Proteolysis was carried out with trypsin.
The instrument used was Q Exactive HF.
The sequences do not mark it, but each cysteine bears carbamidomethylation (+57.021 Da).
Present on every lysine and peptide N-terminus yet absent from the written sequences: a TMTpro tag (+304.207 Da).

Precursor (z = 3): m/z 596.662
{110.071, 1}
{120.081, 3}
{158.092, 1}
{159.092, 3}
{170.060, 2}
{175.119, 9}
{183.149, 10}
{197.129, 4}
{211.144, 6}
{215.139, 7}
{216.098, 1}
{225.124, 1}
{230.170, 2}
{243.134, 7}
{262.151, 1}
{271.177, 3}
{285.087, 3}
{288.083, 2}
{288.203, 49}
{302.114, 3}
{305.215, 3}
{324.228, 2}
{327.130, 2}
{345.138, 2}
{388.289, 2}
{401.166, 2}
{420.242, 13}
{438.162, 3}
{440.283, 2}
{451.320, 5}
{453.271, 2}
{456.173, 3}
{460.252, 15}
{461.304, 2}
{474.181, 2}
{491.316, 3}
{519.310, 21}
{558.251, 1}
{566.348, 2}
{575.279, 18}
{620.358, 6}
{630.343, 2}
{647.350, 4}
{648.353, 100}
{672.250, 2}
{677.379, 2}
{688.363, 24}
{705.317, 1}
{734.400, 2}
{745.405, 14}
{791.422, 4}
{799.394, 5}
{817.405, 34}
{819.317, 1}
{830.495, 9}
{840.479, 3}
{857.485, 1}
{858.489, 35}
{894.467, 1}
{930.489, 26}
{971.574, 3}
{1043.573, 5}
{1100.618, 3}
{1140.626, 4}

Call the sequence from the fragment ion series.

For precursor m/z 596.662 and charge 3+: neutral mass 1786.964 Da.

The y series is read from the C-terminus and starts from water plus a proton (19.018):
y1 175.119: +156.101 = R
y2 288.203: +113.084 = L/I
y4 460.252: +172.049 = a mass that would fit D + G
y5 575.279: +115.027 = D
y6 688.363: +113.084 = L/I
y7 817.405: +129.042 = E
y8 930.489: +113.084 = L/I
y9 1043.573: +113.084 = L/I
y10 1140.626: +97.053 = P
Subtracting the last y ion from MH+: 647.35 = an unread stretch

Reading the b ions from the N-terminus, with a proton (1.007) as the start:
b1 420.242: +419.235 = D with the terminal +304.21
b2 519.310: +99.068 = V
b3 648.353: +129.043 = E
b4 745.405: +97.052 = P
b5 858.489: +113.084 = L/I
b6 971.574: +113.085 = L/I
b7 1100.618: +129.044 = E

Sequence with mass gaps: DVEPLLELD[172.049]LR. Read L as L or I.

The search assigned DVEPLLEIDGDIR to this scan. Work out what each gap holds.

172.049 = GD (calculated 172.048)
Whole peptide: calculated 1786.964 Da, measured 1786.964.

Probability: 99%
Fragment matches: 175.119 (y1), 288.203 (y2), 460.252 (y4), 575.279 (y5), 688.363 (y6), 817.405 (y7), 930.489 (y8), 1043.573 (y9), 1140.626 (y10), 420.242 (b1), 519.310 (b2), 648.353 (b3), 745.405 (b4), 858.489 (b5), 971.574 (b6), 1100.618 (b7), 158.092 (y1-NH3), 271.177 (y2-NH3), 558.251 (y5-NH3), 799.394 (y7-H2O), 630.343 (b3-H2O), 840.479 (b5-H2O), 491.316 (a2), 620.358 (a3), 830.495 (a5), 183.149 (PL-CO internal), 211.144 (PL internal), 215.139 (LE-CO internal), 225.124 (LE-H2O internal), 243.134 (LE internal), 288.083 (DGD internal), 324.228 (PLL internal), 401.166 (IDGD internal), 453.271 (EPLL internal), 305.215 (intact tag)